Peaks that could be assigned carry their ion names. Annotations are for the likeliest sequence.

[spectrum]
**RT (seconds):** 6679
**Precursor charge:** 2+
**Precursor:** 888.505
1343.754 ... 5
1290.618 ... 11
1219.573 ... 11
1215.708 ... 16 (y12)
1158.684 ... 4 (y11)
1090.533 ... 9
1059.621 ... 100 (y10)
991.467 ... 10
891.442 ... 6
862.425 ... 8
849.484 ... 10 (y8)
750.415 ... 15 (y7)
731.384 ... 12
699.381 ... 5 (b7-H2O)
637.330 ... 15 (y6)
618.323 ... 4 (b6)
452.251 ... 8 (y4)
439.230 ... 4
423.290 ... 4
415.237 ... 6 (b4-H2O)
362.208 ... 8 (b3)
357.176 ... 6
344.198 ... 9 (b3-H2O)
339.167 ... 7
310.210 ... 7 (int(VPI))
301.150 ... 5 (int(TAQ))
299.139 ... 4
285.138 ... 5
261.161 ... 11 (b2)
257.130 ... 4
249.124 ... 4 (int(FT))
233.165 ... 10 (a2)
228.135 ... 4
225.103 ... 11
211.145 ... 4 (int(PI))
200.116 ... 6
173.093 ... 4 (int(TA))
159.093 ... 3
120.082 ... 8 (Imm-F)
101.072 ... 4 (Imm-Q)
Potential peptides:
#1 LFTAQGVPIVLGQSFAK (confidence 0.99)
Modified residues: none | Chemical formula: C84H134N20O22 | Bonds covered: 9 of 16 | Measured neutral mass: 1774.995 Da

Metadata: Sampled organism(s): Paramecium tetraurelia. Recorded for this sample: material: whole-cell extract; time: beginning of sexual cycle (meiosis); medium: WGP medium, then starved; extract: anti-FLAG immunoprecipitate. The peptides result from digestion with trypsin. MS used: Q Exactive.